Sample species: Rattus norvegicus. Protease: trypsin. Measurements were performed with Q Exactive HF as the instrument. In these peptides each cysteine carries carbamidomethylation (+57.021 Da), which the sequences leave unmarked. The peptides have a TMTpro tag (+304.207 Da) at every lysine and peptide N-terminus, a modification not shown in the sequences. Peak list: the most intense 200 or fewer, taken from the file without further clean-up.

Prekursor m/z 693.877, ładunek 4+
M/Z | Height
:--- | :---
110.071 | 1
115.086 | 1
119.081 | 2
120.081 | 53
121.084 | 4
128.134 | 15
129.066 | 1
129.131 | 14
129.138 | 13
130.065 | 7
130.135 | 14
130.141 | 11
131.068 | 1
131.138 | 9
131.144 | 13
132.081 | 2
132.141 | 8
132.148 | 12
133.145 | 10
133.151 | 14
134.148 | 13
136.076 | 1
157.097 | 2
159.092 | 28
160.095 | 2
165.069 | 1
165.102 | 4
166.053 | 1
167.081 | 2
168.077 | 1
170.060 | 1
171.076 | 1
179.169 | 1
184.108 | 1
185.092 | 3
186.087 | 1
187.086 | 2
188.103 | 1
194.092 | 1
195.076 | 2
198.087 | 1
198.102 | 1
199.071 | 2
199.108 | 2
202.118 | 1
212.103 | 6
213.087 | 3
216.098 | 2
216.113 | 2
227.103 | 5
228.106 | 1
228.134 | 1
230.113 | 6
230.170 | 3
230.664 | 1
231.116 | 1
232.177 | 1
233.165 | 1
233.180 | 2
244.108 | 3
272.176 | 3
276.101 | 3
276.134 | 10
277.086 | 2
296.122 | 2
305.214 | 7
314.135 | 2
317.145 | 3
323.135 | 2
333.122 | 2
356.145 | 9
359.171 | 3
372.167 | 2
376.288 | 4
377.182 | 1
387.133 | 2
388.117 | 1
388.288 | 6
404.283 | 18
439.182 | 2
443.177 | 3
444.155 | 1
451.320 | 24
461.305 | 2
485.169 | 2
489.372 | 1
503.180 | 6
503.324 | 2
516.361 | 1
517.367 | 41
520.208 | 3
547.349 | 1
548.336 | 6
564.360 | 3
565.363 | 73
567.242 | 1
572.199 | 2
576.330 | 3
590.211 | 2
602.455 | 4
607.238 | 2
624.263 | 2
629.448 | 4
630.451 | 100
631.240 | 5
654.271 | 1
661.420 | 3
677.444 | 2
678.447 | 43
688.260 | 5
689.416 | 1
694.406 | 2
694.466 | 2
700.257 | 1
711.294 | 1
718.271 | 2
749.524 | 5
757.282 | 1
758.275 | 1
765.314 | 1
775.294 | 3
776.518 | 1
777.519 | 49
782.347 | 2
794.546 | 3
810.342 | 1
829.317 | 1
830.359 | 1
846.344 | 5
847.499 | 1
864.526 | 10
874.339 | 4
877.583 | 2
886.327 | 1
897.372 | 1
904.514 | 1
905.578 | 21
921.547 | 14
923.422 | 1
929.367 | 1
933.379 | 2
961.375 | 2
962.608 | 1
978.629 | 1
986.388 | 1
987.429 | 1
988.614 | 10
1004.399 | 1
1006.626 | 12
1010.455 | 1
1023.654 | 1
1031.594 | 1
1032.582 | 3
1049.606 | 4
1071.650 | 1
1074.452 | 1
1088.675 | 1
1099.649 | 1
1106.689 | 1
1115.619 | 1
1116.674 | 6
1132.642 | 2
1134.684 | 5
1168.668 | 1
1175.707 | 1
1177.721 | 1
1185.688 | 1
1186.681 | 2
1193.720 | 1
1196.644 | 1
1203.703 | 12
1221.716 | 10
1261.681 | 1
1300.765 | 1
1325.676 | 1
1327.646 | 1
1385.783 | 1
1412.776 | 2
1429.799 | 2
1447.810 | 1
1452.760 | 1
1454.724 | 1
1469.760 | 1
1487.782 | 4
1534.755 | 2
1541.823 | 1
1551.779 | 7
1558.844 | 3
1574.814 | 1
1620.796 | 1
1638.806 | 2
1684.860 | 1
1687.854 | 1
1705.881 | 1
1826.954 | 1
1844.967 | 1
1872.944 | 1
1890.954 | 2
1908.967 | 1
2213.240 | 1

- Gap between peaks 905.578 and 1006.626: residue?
  For a gap of 101.048, the match is threonine (T), with residue mass 101.048.

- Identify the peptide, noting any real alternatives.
  1) VLLFQTQSPEEM[Oxidation]QGWINK: 0.99

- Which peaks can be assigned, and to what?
  120.081 immonium F, 121.084 immonium F iso1, 128.134 reporter, 129.131 reporter, 129.138 reporter, 130.135 reporter, 130.141 reporter, 131.138 reporter, 131.144 reporter, 132.141 reporter, 132.148 reporter, 133.145 reporter, 133.151 reporter, 134.148 reporter, 157.097 SP-CO internal, 159.092 immonium W, 160.095 immonium W iso1, 167.081 SP-H2O internal, 185.092 SP internal, 186.087 QG internal, 188.103 QS-CO internal, 198.087 QS-H2O internal, 199.108 PE-CO internal, 202.118 QT-CO internal, 212.103 QT-H2O internal, 216.098 QS internal, 216.113 GW-CO internal, 227.103 PE internal, 228.106 PE internal iso1, 228.134 IN internal, 230.113 QT internal, 231.116 QT internal iso1, 244.108 GW internal, 276.101 M[Oxidation]Q internal, 276.134 FQ internal, 277.086 EM[Oxidation] internal, 296.122 SPE-H2O internal, 305.214 cleaved tag, 314.135 SPE internal, 317.145 TQS internal, 333.122 M[Oxidation]QG internal, 356.145 PEE internal, 359.171 FQT-H2O internal, 372.167 QGW internal, 376.288 a1, 377.182 FQT internal, 404.283 b1, 443.177 SPEE internal, 451.320 y1, 489.372 a2, 503.180 PEEM[Oxidation] internal, 517.367 b2, 547.349 y2-H2O, 548.336 y2-NH3, 565.363 y2, 602.455 a3, 630.451 b3, 631.240 PEEM[Oxidation]Q internal, 661.420 y3-NH3, 678.447 y3, 688.260 PEEM[Oxidation]QG internal, 749.524 a4, 777.519 b4, 847.499 y4-NH3, 864.526 y4, 877.583 a5, 904.514 y5-NH3, 905.578 b5, 921.547 y5, 978.629 a6, 988.614 b6-H2O, 1006.626 b6, 1032.582 y6-NH3, 1049.606 y6, 1106.689 a7, 1116.674 b7-H2O, 1132.642 y7-CH4SO, 1134.684 b7, 1193.720 a8, 1196.644 y7, 1203.703 b8-H2O, 1221.716 b8, 1261.681 y8-CH4SO, 1300.765 b9-H2O, 1325.676 y8, 1429.799 b10-H2O, 1447.810 b10, 1454.724 y9, 1487.782 y10-CH4SO, 1534.755 y10-NH3, 1551.779 y10, 1558.844 b11-H2O, 1574.814 y11-CH4SO, 1620.796 y11-H2O, 1638.806 y11, 1705.881 b12-H2O, 1844.967 b14-CH4SO, 1890.954 b14-H2O, 1908.967 b14

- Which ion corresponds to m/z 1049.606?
  The ion y6 accounts for m/z 1049.606: the last 6 residues (QGWINK), charge 1+.

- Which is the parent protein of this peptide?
  Pleckstrin and Sec7 domain containing 3 (Psd3, A0A8I5Y8H6), residues 1123 to 1140.